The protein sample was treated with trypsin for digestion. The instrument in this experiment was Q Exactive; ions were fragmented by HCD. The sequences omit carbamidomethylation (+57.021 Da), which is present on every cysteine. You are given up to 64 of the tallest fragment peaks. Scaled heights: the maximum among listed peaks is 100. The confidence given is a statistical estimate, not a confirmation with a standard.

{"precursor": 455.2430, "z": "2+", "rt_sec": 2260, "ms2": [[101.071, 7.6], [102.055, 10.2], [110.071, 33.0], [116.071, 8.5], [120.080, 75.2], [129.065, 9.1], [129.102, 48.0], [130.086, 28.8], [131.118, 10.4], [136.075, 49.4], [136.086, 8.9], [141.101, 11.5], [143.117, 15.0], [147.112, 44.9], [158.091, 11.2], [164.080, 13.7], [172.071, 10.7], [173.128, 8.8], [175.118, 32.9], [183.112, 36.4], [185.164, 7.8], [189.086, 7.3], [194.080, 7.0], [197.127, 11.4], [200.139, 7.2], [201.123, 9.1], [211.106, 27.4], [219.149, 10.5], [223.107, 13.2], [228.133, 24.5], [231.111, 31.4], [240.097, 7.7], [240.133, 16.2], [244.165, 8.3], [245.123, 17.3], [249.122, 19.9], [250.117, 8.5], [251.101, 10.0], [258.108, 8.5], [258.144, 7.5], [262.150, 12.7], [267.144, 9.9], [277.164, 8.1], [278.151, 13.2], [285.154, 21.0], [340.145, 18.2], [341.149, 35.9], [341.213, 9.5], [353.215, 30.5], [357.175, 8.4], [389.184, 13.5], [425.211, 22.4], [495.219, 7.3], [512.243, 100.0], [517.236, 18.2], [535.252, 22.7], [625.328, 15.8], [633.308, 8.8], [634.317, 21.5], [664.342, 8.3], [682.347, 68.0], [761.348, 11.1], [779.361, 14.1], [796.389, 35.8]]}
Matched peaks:
y1 +R	175.118
y2 +S	262.150
y3 +Y	425.211
y4 +S	512.243
y5 +L	625.328
y6 +G	682.347
y7 +N	796.389
b2 +LN	228.133
b3 +G	285.154
y1-NH3	158.091
y2-NH3	245.123
y4-NH3	495.219
y6-H2O	664.342
y7-NH3	779.361
b2-NH3	211.106
b3-H2O	267.144
a2	200.139
internal GLS-H2O	240.133
internal GLS	258.144
immonium Y	136.075
Putative IDs:
* LNGLSYSR (almost certain)
Mods: none | Share of listed intensity explained: 40% | Bonds covered: 7 of 7 | Measured neutral mass: 908.471 Da